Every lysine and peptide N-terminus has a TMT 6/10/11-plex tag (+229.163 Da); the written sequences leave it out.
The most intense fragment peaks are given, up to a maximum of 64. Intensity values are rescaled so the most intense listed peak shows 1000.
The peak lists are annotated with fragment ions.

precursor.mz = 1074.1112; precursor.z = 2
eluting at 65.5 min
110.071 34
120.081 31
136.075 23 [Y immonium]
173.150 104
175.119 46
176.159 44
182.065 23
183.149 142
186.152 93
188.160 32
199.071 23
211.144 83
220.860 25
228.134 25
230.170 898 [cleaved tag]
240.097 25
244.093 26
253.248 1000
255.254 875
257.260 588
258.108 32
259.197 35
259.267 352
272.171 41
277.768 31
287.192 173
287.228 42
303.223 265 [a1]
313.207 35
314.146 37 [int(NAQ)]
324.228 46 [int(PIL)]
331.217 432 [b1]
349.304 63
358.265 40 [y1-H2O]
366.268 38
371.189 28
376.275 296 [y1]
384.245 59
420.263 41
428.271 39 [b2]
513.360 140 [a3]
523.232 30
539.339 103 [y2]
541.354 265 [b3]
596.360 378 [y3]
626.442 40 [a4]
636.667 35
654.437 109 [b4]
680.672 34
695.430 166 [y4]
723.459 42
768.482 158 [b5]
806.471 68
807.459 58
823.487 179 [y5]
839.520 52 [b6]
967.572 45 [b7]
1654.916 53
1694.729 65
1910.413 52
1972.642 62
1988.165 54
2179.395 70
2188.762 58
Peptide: TPILNAQELDQVGYK
P(correct): 0.99
Chemical formula: C91[13C]8H161N21[15N]2O29 | Share of listed intensity explained: 43% | Cleavages seen: 12 of 14 | Neutral mass: 2146.208 Da | Stretches of unproven order: E8-D10

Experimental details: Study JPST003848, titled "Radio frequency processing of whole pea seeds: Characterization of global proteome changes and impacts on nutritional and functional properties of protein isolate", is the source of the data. The specimen is from Lathyrus oleraceus subsp. oleraceus. Experimental condition: material: seed protein isolate. Protease for the digest: trypsin. What were the spectra measured on? Q Exactive.